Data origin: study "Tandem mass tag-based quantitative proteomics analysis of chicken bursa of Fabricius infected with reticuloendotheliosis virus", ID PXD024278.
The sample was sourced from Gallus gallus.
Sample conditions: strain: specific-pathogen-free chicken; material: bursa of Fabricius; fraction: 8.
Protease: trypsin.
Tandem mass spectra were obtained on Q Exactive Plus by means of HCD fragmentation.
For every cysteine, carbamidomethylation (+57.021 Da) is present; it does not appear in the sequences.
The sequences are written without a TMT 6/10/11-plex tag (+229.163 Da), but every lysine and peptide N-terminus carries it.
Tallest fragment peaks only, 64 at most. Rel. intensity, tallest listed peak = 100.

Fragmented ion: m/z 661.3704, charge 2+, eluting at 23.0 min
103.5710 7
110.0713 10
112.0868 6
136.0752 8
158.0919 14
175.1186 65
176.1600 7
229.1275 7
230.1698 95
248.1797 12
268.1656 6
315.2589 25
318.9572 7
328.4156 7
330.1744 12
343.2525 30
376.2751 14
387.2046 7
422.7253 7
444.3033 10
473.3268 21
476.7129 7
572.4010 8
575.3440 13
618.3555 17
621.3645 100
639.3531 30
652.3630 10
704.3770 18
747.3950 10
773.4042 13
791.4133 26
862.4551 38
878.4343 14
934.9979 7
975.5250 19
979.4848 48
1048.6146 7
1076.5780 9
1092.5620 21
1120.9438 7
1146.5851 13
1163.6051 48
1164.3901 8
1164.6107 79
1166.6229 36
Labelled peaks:
* 175.12 = y1
* 618.36 = y6
* 747.40 = y7
* 878.43 = y8
* 979.48 = y9
* 343.25 = b1
* 444.30 = b2
* 575.34 = b3
* 704.38 = b4
* 791.41 = b5
* 862.46 = b6
* 975.53 = b7
* 1076.58 = b8
* 158.09 = y1-NH3
* 229.13 = y2-NH3
* 330.17 = y3-NH3
* 773.40 = b5-H2O
* 315.26 = a1
* 652.36 = precursor-H2O(2+)
* 112.09 = R-NH3 immonium
* 230.17 = tag ion
Proposed peptide: LTMESALTAR (very strong)
PTMs: only the fixed ones | Monoisotopic mass: 1320.7274 Da | Matched intensity: 51% | Backbone bonds with an ion: 9 of 9 | Protein match: Unconventional myosin-Ic (MYO1C, A0A8V1AHL9) | Species: Gallus gallus | Observed mass: 1320.726 Da